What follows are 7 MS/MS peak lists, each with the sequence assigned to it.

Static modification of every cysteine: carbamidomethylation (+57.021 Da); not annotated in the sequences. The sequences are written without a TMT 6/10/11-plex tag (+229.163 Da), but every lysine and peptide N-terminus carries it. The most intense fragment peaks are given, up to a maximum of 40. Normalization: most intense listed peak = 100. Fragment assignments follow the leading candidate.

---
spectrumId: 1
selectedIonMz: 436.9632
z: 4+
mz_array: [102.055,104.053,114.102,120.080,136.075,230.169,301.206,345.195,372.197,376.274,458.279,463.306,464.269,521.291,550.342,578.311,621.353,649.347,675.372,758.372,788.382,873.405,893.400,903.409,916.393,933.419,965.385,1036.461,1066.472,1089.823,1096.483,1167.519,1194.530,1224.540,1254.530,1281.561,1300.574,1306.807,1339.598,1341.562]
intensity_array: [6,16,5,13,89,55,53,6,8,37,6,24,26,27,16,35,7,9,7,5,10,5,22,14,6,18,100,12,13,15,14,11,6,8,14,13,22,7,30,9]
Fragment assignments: 104.053 (M immonium) | 136.075 (Y immonium) | 230.169 (tag ion) | 301.206 (b1) | 376.274 (y1) | 463.306 (y2) | 464.269 (b2) | 521.291 (b3) | 550.342 (y3) | 578.311 (b4) | 621.353 (a5) | 649.347 (b5) | 916.393 (y6-17) | 933.419 (y6) | 965.385 (b7) | 1096.483 (y7) | 1167.519 (y8) | 1224.540 (y9) | 1281.561 (y10)
Likeliest peptide: AYGGAYDVMSSK and a calcium ion in place of two protons (+37.947 Da), position not fixed by the fragments
Confidence: probable, 90%
Protein's organism: Nematostella vectensis

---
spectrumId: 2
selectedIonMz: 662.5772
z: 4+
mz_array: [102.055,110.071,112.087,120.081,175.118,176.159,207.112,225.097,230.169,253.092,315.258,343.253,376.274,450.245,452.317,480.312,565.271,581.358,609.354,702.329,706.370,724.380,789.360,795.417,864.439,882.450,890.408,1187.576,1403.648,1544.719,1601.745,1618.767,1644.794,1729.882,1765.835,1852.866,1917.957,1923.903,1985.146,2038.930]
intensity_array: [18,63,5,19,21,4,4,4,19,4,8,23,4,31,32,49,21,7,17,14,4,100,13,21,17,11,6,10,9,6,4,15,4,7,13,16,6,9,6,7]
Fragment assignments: 102.055 (E immonium) | 110.071 (H immonium) | 112.087 (R-17 immonium) | 120.081 (F immonium) | 175.118 (y1) | 225.097 (SH internal) | 230.169 (tag ion) | 253.092 (HD internal) | 315.258 (a1) | 343.253 (b1) | 450.245 (y3) | 452.317 (a2) | 480.312 (b2) | 565.271 (y4) | 581.358 (a3) | 609.354 (b3) | 702.329 (y5) | 706.370 (b4-18) | 724.380 (b4) | 789.360 (y6) | 795.417 (b5) | 864.439 (b6-18) | 882.450 (b6) | 890.408 (y7) | 1187.576 (y10) | 1544.719 (y12-17) | 1601.745 (y13-17) | 1618.767 (y13) | 1644.794 (b12) | 1765.835 (y14) | 1852.866 (y15) | 1923.903 (y16) | 2038.930 (y17)
Likeliest peptide: LHEDASFGW[+31.9898]RPSLTSHDFQR
Confidence: probable, 85%
Modifications: dioxidation on W9
Intensity explained: 94%
Bonds covered: 15 of 19
Protein's organism: Nematostella vectensis

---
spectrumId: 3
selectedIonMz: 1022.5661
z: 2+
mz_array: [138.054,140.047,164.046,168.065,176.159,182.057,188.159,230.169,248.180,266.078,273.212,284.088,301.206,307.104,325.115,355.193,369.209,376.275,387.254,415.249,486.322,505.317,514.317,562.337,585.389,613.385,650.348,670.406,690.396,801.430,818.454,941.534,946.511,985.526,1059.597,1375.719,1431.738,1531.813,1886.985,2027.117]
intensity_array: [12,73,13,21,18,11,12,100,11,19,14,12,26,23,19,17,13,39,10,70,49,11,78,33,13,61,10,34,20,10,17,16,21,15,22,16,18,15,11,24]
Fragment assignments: 230.169 (tag ion) | 273.212 (a1) | 301.206 (b1) | 376.275 (y1) | 387.254 (a2) | 415.249 (b2) | 486.322 (a3) | 505.317 (y2) | 514.317 (b3) | 562.337 (y3) | 585.389 (a4) | 613.385 (b4) | 670.406 (b5) | 690.396 (y4) | 801.430 (y5-17) | 818.454 (y5) | 946.511 (y6) | 985.526 (b7) | 1059.597 (y7) | 1431.738 (y10)
Likeliest peptide: ANVVGPW[+31.9898]IQQQGEK
Confidence: probable, 90%
Modifications: dioxidation on W7
Intensity explained: 64%
Bonds covered: 12 of 13

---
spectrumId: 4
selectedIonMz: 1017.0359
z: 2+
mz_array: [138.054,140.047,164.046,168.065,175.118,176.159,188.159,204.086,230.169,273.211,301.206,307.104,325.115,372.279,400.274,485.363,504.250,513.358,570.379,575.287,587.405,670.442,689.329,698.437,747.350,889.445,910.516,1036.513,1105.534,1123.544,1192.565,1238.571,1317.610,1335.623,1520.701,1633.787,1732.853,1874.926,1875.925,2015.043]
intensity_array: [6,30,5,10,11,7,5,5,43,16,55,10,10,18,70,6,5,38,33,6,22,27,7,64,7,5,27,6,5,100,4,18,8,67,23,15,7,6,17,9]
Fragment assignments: 175.118 (y1) | 230.169 (tag ion) | 273.211 (a1) | 301.206 (b1) | 372.279 (a2) | 400.274 (b2) | 485.363 (a3) | 504.250 (y5) | 513.358 (b3) | 570.379 (b4) | 575.287 (y6) | 670.442 (a5) | 689.329 (y7) | 698.437 (b5) | 889.445 (y9) | 910.516 (b7) | 1036.513 (y10) | 1105.534 (y11-18) | 1123.544 (y11) | 1238.571 (y12) | 1317.610 (y13-18) | 1335.623 (y13) | 1520.701 (y15) | 1633.787 (y16) | 1732.853 (y17)
Likeliest peptide: AVLGQPN[+0.9840]SFTVNASNAGR
Confidence: secure, 99%
Modifications: deamidation on N7
Intensity explained: 82%
Bonds covered: 13 of 17
Protein's organism: Nematostella vectensis

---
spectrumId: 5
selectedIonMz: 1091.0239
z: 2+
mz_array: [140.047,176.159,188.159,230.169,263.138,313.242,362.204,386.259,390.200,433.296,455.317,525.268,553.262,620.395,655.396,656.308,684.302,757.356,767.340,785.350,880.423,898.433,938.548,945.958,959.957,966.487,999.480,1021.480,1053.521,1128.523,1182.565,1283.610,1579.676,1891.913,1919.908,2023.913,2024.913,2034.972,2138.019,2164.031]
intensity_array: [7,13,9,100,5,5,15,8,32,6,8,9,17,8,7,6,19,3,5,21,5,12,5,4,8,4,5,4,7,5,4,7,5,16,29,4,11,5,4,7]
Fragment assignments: 230.169 (tag ion) | 263.138 (y2) | 362.204 (a1) | 390.200 (b1) | 455.317 (KP internal) | 525.268 (a2) | 553.262 (b2) | 620.395 (y3) | 656.308 (a3) | 684.302 (b3) | 757.356 (a4) | 767.340 (b4-18) | 785.350 (b4) | 880.423 (b5-18) | 898.433 (b5) | 959.957 (b12^2+) | 966.487 (y6) | 999.480 (b6) | 1053.521 (y7) | 1128.523 (b7) | 1182.565 (y8) | 1283.610 (y9)
Likeliest peptide: CYMTITESGCEKPF
Confidence: secure, 99%
Modifications: only the fixed ones
Intensity explained: 67%
Bonds covered: 10 of 13
Protein's organism: Nematostella vectensis

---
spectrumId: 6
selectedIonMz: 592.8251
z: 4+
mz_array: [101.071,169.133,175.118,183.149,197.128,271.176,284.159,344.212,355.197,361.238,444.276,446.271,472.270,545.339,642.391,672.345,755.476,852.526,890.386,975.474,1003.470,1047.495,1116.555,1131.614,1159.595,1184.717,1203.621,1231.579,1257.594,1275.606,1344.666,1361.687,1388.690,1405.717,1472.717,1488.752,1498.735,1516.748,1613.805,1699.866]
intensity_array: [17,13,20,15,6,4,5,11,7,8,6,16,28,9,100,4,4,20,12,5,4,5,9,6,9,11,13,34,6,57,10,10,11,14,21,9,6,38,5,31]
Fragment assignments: 101.071 (Q immonium) | 169.133 (PV-28 internal) | 175.118 (y1) | 197.128 (PV internal) | 271.176 (y2-17) | 284.159 (PVS internal) | 344.212 (b1) | 355.197 (PVSA internal) | 444.276 (a2) | 446.271 (y4) | 472.270 (b2) | 545.339 (y5) | 642.391 (y6) | 755.476 (y7) | 852.526 (y8) | 1257.594 (b9-18) | 1275.606 (b9) | 1388.690 (b10) | 1488.752 (a11) | 1498.735 (b11-18) | 1516.748 (b11) | 1613.805 (b12)
Likeliest peptide: NQPPTELLDLQPLPVSALR plus a calcium ion in place of two protons (+37.947 Da), site not determined
Confidence: probable, 90%
Protein's organism: Nematostella vectensis

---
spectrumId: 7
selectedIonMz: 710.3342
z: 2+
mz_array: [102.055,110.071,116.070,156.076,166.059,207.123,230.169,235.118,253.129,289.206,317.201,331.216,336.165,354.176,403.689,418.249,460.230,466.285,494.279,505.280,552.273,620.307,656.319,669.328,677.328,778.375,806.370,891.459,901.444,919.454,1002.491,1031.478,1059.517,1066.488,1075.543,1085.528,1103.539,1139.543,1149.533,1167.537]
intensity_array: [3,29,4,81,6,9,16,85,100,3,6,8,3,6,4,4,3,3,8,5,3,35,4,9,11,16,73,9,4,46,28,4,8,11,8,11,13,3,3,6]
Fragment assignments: 102.055 (E immonium) | 110.071 (H immonium) | 156.076 (y1) | 230.169 (tag ion) | 235.118 (y2-18) | 253.129 (y2) | 289.206 (a1) | 317.201 (b1) | 336.165 (y3-18) | 354.176 (y3) | 418.249 (b2) | 505.280 (b3) | 620.307 (b4) | 677.328 (b5) | 778.375 (a6) | 806.370 (b6) | 891.459 (a7) | 901.444 (b7-18) | 919.454 (b7) | 1002.491 (b8-64) | 1066.488 (b8) | 1103.539 (b9-64) | 1139.543 (a9) | 1149.533 (b9-18) | 1167.537 (b9)
Likeliest peptide: STSDGELM[+15.9949]TPH
Confidence: secure, 99%
Modifications: oxidation on M8
Intensity explained: 87%
Bonds covered: 10 of 10
Protein's organism: Nematostella vectensis

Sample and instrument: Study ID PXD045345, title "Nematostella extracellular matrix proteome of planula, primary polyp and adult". Sample origin: Nematostella vectensis. The sample was digested using trypsin. What were the spectra measured on? Q Exactive.